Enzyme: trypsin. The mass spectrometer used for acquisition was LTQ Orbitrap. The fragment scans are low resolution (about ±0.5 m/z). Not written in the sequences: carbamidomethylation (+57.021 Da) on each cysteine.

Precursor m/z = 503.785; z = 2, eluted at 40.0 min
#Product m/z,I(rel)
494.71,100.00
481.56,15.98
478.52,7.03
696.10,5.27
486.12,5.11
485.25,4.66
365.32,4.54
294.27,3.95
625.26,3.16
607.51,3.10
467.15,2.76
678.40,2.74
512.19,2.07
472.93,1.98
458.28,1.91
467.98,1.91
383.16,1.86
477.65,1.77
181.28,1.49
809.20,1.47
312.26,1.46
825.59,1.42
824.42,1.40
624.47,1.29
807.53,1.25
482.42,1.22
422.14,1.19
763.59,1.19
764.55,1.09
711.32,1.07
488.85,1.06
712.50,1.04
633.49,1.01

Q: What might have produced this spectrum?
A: QAEAELALR[+6.0201] (near certain, 99%)

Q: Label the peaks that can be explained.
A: 294.27 [y2], 365.32 [y3], 478.52 [y4], 494.71 [p-H2O^2], 512.19 [b5-NH3], 607.51 [y5], 625.26 [b6-NH3], 678.40 [y6]

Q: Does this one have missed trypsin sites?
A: It has none.

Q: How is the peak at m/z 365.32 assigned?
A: The peak at m/z 365.32 is assigned to y3, which represents the last 3 residues (ALR), charge 1+.

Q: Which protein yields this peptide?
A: Plectin (Plec, Q9QXS1), residues 1657 to 1665.

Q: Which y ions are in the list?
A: y2, y3, y4, y5 and y6.